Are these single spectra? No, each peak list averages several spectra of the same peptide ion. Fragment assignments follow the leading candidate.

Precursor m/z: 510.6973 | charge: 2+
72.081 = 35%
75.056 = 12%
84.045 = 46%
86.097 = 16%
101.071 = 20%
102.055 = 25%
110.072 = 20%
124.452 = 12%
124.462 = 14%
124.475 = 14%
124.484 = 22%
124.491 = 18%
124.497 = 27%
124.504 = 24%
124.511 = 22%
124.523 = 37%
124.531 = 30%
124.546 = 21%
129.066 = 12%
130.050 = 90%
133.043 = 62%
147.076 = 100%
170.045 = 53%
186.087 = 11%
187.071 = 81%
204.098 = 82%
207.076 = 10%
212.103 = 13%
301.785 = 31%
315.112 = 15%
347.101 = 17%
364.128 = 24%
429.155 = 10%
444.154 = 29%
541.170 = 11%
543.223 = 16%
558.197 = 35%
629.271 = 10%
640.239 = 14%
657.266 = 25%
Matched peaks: 147.076: y1 +Q, 204.098: y2 +G, 364.128: y3 +C[Carbamidomethyl], 212.103: b2 +NP, 429.155: b4 +GC[Carbamidomethyl], 558.197: b5 +E, 657.266: b6 +V, 129.066: y1-H2O, 130.050: y1-NH3, 186.087: y2-H2O, 187.071: y2-NH3, 347.101: y3-NH3, 541.170: b5-NH3, 640.239: b6-NH3, 629.271: a6, 315.112: int(PGC[Carbamidomethyl]), 444.154: int(PGC[Carbamidomethyl]E), 543.223: int(PGC[Carbamidomethyl]EV), 72.081: imm(V), 84.045: imm(E-H2O), 101.071: imm(Q), 102.055: imm(E), 133.043: imm(C(cam))
Hits:
#1 NPGC[Carbamidomethyl]EVC[Carbamidomethyl]GQ 99%
Modifications: carbamidomethylation on C4 and carbamidomethylation on C7
Chemical formula: C38H61N13O16S2
Calculated monoisotopic mass: 1019.3801 Da
Bond coverage: 6 of 8
Protein match: Molybdopterin-synthase adenylyltransferase (moeB, P12282)
Protein's organism: Escherichia coli

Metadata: The sample under study is from Escherichia coli. The technique used to fragment the peptides was HCD.